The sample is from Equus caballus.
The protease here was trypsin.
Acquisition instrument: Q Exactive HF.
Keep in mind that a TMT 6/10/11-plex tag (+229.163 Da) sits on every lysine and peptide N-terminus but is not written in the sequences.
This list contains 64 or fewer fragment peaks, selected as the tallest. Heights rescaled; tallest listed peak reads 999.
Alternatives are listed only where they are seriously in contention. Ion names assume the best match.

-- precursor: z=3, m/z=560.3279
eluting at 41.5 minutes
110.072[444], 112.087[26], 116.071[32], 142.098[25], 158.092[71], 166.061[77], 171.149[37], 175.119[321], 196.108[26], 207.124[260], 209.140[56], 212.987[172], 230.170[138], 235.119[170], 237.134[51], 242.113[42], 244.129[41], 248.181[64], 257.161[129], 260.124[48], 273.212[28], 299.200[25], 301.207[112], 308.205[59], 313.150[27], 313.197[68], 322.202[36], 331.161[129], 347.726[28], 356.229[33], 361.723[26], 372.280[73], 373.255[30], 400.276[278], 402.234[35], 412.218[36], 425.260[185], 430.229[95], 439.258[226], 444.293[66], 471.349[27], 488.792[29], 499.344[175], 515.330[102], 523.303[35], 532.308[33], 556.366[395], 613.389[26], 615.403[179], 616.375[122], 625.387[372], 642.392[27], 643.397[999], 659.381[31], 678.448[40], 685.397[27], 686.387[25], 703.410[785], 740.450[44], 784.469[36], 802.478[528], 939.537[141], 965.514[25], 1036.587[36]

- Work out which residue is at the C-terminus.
  R, arginine.

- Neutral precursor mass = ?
  The m/z less the proton mass (1.00728), all multiplied by 3, is 1677.962 Da.

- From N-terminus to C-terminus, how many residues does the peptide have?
  The peptide is 15 residues long.

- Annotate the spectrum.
  175.119 y1
373.255 y3
444.293 y4
515.330 y5
616.375 y6
703.410 y7
802.478 y8
939.537 y9
1036.587 y10
301.207 b1
400.276 b2
499.344 b3
556.366 b4
643.397 b5
740.450 b6
439.258 b7^2
488.792 b8^2
532.308 b9^2
158.092 y1-NH3
257.161 y2-NH3
356.229 y3-NH3
685.397 y7-H2O
686.387 y7-NH3
784.469 y8-H2O
625.387 b5-H2O
523.303 b9-H2O^2
273.212 a1
372.280 a2
471.349 a3
615.403 a5
207.124 PH-CO internal
209.140 HV-CO internal
235.119 PH internal
237.134 HV internal
242.113 GSP internal
244.129 VGS internal
260.124 STA internal
331.161 STAA internal
110.072 imm. H
112.087 imm. R-NH3
230.170 intact tag

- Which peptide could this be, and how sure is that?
  AVVGSPHVSTAAVVR
Probability: 99%

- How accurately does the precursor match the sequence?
  That is an error of -6.6 ppm, since the calculated m/z is 560.3316.

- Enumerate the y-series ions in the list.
  y1, y3, y4, y5, y6, y7, y8, y9 and y10.

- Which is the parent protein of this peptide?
  Probable D-lactate dehydrogenase, mitochondrial (LDHD, F6QED3), residues 37 to 51.

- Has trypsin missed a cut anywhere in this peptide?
  No.